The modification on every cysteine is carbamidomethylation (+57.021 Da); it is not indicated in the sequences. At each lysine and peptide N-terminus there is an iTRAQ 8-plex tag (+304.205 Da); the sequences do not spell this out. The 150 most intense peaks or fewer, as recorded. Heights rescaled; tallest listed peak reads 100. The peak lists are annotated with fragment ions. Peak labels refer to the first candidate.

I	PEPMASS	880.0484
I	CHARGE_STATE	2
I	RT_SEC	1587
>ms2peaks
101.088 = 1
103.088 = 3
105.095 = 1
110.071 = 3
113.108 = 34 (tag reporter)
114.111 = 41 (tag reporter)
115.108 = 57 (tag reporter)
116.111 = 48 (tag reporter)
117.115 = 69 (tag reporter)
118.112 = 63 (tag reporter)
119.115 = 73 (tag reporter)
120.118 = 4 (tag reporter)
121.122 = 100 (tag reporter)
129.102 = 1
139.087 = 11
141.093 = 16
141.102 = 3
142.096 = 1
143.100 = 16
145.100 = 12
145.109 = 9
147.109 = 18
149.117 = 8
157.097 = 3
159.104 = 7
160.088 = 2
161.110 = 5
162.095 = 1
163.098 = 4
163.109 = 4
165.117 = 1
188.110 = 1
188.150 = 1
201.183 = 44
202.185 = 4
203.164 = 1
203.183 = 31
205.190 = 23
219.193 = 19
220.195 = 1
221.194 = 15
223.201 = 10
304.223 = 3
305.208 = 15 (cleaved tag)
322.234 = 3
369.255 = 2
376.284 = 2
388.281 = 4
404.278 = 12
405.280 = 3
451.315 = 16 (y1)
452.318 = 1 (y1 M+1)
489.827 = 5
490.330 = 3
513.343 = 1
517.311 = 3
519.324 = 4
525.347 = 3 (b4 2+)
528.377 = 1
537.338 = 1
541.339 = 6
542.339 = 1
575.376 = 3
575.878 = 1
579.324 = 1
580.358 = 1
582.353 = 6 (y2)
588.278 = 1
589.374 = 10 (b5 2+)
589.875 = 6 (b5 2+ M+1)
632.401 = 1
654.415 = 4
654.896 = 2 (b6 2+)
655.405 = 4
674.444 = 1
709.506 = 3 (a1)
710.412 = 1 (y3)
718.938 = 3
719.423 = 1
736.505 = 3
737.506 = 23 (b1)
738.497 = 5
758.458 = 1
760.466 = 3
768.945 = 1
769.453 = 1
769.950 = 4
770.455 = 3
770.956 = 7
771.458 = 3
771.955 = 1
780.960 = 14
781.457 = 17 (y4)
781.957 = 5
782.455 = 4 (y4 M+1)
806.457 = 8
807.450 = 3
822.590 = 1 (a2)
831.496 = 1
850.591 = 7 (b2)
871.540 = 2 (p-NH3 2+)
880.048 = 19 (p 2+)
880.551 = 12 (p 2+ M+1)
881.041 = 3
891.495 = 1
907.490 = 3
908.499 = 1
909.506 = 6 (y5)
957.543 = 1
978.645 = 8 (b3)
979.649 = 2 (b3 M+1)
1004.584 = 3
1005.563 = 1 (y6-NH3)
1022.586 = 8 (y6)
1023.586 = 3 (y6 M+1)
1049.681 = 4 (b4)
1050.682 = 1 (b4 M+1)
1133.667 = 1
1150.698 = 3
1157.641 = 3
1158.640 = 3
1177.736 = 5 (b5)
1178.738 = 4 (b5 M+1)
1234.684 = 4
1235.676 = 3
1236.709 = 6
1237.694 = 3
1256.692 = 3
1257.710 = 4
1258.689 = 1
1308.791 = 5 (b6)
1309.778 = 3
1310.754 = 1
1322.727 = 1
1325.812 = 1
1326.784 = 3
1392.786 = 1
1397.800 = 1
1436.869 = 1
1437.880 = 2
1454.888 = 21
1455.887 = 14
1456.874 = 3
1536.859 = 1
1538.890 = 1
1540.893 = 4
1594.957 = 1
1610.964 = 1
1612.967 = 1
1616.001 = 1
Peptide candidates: {"KLQAQMK": "99%"}
Modified residues: only the fixed ones; Elemental formula: C57[13C]21H139N20[15N]3O19S; Precursor mass error: -7.5 ppm; Cleavages seen: 6 of 6; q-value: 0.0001; Residues whose order the peaks leave open: none

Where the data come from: The origin of the sample is Homo sapiens. Protease: trypsin. The spectra were recorded on Q Exactive.